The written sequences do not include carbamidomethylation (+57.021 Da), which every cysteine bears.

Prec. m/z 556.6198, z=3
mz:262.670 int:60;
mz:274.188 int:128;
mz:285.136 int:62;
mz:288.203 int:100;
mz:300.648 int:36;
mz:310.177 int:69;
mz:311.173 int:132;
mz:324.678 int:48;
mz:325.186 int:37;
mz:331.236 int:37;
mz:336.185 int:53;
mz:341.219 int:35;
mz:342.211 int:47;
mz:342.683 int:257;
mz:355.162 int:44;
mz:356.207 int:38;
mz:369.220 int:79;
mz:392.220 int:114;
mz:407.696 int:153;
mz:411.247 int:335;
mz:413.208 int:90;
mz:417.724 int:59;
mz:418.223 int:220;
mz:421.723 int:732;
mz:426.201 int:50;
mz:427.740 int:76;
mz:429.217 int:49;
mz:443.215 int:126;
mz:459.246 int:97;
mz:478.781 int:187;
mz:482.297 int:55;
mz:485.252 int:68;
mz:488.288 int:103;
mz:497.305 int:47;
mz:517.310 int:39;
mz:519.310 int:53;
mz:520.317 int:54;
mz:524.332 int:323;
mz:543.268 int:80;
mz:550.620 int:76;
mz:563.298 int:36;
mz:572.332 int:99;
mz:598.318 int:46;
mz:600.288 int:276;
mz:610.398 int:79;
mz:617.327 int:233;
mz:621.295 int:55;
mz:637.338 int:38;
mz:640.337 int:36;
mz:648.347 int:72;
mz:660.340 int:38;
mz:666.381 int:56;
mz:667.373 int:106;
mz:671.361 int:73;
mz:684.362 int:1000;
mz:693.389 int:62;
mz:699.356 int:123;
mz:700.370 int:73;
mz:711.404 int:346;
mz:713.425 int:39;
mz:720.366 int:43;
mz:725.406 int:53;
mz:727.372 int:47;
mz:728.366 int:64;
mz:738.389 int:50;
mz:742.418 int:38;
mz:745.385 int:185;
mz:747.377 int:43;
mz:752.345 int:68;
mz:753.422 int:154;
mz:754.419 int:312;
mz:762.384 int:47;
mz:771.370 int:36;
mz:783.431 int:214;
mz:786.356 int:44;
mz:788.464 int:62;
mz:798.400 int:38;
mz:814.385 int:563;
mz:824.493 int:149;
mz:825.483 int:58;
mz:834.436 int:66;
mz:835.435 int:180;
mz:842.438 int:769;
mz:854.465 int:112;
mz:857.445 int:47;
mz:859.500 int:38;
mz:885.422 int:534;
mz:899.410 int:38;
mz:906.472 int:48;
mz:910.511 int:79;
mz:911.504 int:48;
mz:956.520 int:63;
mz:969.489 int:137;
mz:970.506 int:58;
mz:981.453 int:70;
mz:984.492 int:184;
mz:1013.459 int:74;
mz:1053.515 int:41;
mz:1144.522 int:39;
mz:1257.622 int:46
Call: AREWGVDAVCLHVR
Assignment confidence: high, 99%
Modifications: only the fixed ones | Formula: C72H114N24O20S | Calculated mass: 1666.8362 Da | Error: +0.8 ppm | Matched intensity: 42% | Backbone bonds with an ion: 10 of 13 | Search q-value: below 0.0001 | From protein: Acetyltransferase, GNAT family (MXAN_0112, Q1DG28) | Position in protein: 123-136 | Species: Myxococcus xanthus | Neutral mass: 1666.838 Da | Residues the ladder does not order: A1-W4
Peak assignments: 262.670: y4++, 274.188: y2, 300.648: b5++, 342.683: y5++, 392.220: y6++, 407.696: b7++, 411.247: y3, 427.740: y7++, 443.215: b8++, 485.252: y8++, 524.332: y4, 543.268: b4, 550.620: prec-H2O+++, 563.298: y10++, 600.288: b5, 671.361: a6, 684.362: y5, 699.356: b6, 747.377: b13++, 783.431: y6, 814.385: b7, 854.465: y7, 885.422: b8, 969.489: y8, 984.492: b9, 1144.522: b10

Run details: organism=Myxococcus xanthus DK 1622. Recorded for this sample: strain: DK1622 background; material: cells. Cleavage enzyme: trypsin. Instrument: Orbitrap Exploris 480, HCD.